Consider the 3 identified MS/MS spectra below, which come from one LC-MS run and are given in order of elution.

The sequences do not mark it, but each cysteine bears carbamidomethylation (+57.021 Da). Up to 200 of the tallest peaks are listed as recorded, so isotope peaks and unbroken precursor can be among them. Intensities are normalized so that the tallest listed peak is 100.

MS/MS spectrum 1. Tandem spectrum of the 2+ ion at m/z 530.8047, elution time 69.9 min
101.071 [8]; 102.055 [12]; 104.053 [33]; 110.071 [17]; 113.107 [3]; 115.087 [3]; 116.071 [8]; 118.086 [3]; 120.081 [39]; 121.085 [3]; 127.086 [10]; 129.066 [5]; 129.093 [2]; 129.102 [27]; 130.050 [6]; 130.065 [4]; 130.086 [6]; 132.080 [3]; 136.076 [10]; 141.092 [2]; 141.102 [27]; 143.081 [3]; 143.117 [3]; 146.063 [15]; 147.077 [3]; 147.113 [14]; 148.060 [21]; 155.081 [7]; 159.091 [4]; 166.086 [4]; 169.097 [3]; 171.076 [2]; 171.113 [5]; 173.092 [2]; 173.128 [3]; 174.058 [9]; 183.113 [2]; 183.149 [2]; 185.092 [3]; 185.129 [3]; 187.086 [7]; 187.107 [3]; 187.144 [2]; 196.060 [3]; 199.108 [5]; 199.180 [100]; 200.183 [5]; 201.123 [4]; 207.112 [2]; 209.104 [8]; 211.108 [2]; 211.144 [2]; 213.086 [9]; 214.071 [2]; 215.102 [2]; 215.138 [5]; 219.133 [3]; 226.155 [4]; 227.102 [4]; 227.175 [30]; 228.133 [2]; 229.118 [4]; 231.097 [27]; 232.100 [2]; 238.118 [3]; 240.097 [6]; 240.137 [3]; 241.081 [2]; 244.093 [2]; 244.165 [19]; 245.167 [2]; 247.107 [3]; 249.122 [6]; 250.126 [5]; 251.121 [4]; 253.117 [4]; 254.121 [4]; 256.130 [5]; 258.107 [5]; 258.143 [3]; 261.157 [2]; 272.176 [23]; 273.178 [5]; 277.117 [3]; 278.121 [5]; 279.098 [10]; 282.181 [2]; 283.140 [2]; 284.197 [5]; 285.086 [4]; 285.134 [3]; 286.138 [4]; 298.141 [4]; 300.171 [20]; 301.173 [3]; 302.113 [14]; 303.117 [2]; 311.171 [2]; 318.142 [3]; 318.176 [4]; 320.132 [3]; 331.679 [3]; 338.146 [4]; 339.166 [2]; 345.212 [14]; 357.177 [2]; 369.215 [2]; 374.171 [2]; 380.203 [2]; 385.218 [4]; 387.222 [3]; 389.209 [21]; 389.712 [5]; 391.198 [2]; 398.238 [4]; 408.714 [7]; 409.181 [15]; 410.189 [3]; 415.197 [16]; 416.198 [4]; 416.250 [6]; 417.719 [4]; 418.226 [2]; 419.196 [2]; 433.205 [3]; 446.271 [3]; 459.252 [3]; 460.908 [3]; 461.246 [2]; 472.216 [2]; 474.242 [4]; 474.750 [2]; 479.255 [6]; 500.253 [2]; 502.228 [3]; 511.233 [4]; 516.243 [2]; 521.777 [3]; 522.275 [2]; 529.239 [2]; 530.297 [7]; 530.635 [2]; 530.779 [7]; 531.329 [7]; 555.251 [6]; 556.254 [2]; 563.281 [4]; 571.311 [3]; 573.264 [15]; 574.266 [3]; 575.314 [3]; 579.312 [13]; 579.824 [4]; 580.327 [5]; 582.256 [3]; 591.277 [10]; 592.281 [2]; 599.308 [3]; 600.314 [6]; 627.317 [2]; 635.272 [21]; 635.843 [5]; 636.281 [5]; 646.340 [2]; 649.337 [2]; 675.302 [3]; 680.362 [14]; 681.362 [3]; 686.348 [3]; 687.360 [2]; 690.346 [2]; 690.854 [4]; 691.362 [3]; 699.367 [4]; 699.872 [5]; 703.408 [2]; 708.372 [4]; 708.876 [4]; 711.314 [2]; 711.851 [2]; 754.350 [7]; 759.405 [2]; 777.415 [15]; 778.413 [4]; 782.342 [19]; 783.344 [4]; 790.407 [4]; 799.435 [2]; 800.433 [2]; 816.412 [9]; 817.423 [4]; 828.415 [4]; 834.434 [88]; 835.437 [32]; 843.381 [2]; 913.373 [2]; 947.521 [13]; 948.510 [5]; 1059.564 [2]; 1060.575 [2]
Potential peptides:
1. LLGPTYATPK 99%
Assigned peaks:
y1-H2O	129.102
y1-NH3	130.086
Imm-Y	136.076
y1	147.113
a2	199.180
a2 M+1	200.183
y2-H2O	226.155
b2	227.175
GPT-H2O internal	238.118
y2	244.165
y2 M+1	245.167
GPT internal	256.130
b3	284.197
y6-H2O^2+	331.679
y3	345.212
LGPT internal	369.215
y7-H2O^2+	380.203
y7^2+	389.209
y7^2+ M+1	389.712
y4-H2O	398.238
y8-H2O^2+	408.714
y4	416.250
y8^2+	417.719
PTYA internal	433.205
y5	579.312
y6	680.362
y6 M+1	681.362
y7-H2O	759.405
y7	777.415
y7 M+1	778.413
b8-H2O	799.435
y8	834.434
y8 M+1	835.437
y9	947.521

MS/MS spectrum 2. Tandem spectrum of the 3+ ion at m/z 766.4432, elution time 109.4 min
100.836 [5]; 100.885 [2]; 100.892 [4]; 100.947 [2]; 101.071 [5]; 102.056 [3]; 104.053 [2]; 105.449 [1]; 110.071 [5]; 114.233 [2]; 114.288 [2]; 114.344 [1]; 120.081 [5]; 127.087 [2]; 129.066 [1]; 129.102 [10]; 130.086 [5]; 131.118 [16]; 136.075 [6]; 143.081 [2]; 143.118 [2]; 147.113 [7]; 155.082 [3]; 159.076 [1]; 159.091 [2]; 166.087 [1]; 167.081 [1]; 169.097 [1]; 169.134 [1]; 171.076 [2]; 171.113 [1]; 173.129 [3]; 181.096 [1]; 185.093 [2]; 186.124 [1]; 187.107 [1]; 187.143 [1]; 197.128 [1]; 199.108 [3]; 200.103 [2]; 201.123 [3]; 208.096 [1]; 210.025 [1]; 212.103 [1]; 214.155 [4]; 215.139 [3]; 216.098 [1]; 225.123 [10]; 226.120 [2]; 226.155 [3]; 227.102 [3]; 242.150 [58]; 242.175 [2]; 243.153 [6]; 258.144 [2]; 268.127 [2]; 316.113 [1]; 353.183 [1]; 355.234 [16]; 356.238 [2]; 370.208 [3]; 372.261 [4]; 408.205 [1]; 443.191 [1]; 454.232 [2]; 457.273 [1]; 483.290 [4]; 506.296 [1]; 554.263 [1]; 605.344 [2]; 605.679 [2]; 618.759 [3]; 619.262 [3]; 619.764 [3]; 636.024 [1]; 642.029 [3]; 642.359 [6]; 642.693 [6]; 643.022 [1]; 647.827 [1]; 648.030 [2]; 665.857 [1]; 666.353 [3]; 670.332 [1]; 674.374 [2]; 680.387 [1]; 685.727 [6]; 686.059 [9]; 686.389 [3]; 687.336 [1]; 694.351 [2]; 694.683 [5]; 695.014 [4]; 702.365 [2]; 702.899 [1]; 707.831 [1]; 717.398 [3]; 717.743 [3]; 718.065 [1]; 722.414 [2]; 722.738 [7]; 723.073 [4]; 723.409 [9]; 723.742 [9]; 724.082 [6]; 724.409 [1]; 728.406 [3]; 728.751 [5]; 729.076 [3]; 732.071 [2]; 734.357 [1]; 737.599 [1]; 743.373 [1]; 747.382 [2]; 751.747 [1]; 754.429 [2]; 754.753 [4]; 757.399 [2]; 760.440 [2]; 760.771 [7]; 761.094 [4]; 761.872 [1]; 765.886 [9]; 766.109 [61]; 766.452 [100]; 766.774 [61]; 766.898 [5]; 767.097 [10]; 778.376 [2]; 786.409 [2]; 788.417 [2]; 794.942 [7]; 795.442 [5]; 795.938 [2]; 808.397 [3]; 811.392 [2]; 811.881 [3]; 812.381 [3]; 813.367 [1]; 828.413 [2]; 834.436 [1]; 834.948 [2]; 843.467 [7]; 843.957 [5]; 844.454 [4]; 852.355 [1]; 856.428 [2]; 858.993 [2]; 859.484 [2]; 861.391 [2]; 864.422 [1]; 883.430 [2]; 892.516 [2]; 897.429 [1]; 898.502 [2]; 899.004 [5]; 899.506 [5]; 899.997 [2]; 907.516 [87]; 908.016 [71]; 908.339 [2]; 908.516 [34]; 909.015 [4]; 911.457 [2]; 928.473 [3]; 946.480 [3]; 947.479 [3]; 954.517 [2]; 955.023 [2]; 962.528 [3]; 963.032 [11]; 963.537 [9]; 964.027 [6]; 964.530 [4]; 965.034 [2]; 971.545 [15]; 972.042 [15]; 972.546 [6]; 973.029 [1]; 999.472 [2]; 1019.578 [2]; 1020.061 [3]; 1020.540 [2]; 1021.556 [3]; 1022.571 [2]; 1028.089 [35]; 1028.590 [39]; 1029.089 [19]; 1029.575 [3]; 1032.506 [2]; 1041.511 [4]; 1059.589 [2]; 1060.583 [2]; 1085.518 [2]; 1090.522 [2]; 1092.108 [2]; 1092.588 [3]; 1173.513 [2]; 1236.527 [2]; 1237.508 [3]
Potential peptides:
1. LQLQPKPRSGAVEETFRIVK isolated at M+1 90%
Assigned peaks:
Imm-Q	101.071
Imm-E	102.056
Imm-F	120.081
GA internal	129.066
y1-H2O	129.102
y1-NH3	130.086
AV-CO internal	143.118
y1	147.113
AV internal	171.113
a2	214.155
SGA internal	216.098
b2-NH3	225.123
QP internal	226.120
PK internal	226.155
b2	242.150
b2 M+1	243.153
b3	355.234
b3 M+1	356.238
QLQ internal	370.208
b4	483.290
y17^3+	648.030
y18^3+	685.727
y18^3+ M+1	686.059
y18^3+ M+2	686.389
b13^2+	702.899
p-NH3^3+	760.440
p-NH3^3+ M+1	760.771
p^3+	766.109
y14^2+	794.942
y14^2+ M+1	795.442
y14^2+ M+2	795.938
y15^2+	858.993
y7	892.516
y16-NH3^2+	899.004
y16-NH3^2+ M+1	899.506
y16^2+	907.516
y16^2+ M+1	908.016
y16^2+ M+2	908.516
y16^2+ M+3	909.015
y17-NH3^2+	963.032
y17-NH3^2+ M+1	963.537
y17^2+	971.545
y17^2+ M+1	972.042
y17^2+ M+2	972.546
y18-NH3^2+	1019.578
y18^2+	1028.089
y18^2+ M+1	1028.590
y18^2+ M+2	1029.089
y19^2+	1092.108

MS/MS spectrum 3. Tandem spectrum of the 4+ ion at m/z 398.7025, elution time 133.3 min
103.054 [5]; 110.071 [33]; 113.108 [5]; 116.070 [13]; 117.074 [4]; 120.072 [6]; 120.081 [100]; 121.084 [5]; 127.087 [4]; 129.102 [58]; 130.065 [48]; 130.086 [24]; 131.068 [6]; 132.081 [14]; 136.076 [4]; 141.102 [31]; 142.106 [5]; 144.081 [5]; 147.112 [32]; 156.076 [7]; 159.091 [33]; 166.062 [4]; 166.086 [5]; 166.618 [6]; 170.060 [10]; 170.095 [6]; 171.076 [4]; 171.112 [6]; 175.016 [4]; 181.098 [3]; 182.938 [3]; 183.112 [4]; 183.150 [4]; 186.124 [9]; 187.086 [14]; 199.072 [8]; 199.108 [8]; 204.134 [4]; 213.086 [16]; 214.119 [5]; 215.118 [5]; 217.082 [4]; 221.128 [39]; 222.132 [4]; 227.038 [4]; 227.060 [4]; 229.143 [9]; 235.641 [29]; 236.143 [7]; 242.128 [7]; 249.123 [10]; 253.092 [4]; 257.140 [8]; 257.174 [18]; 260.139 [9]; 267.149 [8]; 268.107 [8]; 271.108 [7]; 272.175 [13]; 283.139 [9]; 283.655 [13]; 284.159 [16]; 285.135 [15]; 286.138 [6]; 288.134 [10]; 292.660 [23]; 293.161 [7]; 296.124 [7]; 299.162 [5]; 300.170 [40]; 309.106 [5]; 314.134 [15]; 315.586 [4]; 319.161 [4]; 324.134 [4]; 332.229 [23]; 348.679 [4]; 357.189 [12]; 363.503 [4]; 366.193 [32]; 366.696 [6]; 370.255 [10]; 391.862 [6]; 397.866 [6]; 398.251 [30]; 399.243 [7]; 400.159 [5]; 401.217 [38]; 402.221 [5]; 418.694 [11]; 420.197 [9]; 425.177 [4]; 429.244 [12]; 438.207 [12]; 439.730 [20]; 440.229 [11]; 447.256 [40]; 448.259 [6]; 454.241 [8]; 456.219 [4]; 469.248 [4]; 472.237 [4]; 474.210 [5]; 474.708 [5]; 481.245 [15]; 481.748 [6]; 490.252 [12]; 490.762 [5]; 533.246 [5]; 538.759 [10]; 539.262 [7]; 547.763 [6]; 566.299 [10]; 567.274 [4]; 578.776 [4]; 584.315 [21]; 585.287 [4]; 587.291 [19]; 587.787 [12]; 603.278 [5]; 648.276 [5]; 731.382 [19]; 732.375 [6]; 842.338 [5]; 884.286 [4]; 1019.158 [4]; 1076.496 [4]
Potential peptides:
1. IWTPDTFFHN(+0.98)GKK 98%
Assigned peaks:
Imm-H	110.071
Imm-F	120.081
Imm-F M+1	121.084
y1-H2O	129.102
y1-NH3	130.086
y1	147.112
Imm-W	159.091
y3^2+	166.618
TP-CO internal	171.112
TP-H2O internal	181.098
GK internal	186.124
DT-H2O internal	199.072
TP internal	199.108
PD internal	213.086
DT internal	217.082
TF-CO internal	221.128
TF-CO internal M+1	222.132
TF internal	249.123
HN(+0.98) internal	253.092
FH-CO internal	257.140
WT-CO internal	260.139
a2	272.175
FH internal	285.135
FH internal M+1	286.138
WT internal	288.134
y5^2+	292.660
y5^2+ M+1	293.161
TPD-H2O internal	296.124
b2	300.170
TPD internal	314.134
y3	332.229
y6^2+	366.193
y6^2+ M+1	366.696
FHN(+0.98) internal	400.159
b3	401.217
b3 M+1	402.221
y4-H2O	429.244
HN(+0.98)GK internal	438.207
y7^2+	439.730
y7^2+ M+1	440.229
y4	447.256
y4 M+1	448.259
y8-H2O^2+	481.245
y8-H2O^2+ M+1	481.748
y8^2+	490.252
TFFH internal	533.246
y9-H2O^2+	538.759
y9-H2O^2+ M+1	539.262
y9^2+	547.763
y5	584.315
y10-H2O^2+	587.291
y10-H2O^2+ M+1	587.787
y6	731.382

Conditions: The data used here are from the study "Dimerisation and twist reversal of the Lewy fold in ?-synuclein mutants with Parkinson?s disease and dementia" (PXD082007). The sample originates from Homo sapiens. Sarkosyl-insoluble pellets dissolved in hexafluoroisopropanol, dried, reduced/alkylated in urea, digested with Lys-C then trypsin, desalted on C18/Poros R3 stage tips; label-free LC-MS/MS on Q Exactive Plus Orbitrap. Sample details: material: brain; extract: sarkosyl-insoluble fraction; method: label-free LC-MS/MS, Q Exactive Plus. The enzyme used for digestion was trypsin. Peptide fragmentation: HCD.